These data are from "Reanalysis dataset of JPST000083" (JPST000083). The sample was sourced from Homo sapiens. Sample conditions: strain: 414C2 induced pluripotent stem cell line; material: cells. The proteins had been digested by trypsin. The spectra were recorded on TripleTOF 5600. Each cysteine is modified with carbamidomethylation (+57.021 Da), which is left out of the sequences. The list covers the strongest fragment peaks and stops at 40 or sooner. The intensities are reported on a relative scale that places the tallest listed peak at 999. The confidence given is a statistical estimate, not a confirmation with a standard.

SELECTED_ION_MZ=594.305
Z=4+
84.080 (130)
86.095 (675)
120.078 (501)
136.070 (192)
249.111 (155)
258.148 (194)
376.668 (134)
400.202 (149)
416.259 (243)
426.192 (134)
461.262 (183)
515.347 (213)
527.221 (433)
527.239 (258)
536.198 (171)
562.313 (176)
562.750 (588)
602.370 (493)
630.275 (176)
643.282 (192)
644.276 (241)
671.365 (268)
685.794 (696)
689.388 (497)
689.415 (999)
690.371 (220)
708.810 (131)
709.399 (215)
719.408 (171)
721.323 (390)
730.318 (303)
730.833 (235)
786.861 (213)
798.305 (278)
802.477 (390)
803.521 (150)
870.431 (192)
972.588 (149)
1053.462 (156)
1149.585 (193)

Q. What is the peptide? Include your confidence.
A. NREQDHASDAYTALLSSVLQR
Probability correct: 0.99

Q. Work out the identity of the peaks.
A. 86.095 is imm(L/I), 416.259 is y3, 426.192 is b7 2+, 527.221 is b9 2+, 562.750 is b10 2+, 602.370 is y5, 643.282 is b5, 644.276 is b11 2+, 685.794 is b12-H2O 2+, 689.388 is y6, 730.318 is b13 2+, 786.861 is b14 2+, 802.477 is y7

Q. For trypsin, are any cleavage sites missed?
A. Missed cleavages: 1; C-terminal to R2.

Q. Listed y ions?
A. y3, y5, y6 and y7.